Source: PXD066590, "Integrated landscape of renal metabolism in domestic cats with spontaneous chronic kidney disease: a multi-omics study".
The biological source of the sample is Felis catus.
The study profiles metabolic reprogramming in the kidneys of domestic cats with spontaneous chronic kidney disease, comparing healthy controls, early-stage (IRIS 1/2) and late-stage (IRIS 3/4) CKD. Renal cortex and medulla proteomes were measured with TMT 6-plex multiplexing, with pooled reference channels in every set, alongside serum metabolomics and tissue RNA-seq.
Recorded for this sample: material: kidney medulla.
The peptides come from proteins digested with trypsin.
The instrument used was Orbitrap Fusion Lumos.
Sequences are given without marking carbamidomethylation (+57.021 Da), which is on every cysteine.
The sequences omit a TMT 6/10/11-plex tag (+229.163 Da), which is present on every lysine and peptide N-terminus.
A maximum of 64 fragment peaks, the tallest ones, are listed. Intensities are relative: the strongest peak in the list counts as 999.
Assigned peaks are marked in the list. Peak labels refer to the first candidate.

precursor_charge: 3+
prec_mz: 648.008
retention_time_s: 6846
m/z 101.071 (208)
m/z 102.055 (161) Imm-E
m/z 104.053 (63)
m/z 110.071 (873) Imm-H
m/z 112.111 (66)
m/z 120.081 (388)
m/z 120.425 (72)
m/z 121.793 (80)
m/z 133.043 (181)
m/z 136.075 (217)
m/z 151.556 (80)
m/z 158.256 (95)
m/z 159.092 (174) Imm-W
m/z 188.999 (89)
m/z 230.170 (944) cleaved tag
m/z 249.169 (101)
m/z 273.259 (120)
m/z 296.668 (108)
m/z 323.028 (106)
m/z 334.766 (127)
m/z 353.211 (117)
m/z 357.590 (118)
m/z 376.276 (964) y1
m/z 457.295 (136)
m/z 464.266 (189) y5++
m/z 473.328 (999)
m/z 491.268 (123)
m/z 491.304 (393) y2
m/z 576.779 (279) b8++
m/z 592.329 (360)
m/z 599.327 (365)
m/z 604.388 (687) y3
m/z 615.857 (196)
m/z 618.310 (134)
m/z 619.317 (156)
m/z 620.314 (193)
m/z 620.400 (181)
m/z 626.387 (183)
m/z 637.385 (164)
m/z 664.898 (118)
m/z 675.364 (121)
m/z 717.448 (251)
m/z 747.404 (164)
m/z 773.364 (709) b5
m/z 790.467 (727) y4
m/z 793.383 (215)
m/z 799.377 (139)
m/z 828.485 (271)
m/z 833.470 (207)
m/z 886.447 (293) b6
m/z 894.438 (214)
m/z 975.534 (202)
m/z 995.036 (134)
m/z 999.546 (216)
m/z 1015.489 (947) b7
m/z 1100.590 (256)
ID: NNAEDLEHWLDK [confident]
Intensity explained: 48%; Cleavages seen: 7 of 11; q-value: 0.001; From protein: Spectrin alpha, erythrocytic 1 (SPTA1, A0ABI7X200); Residues: 685-696; Organism: Felis catus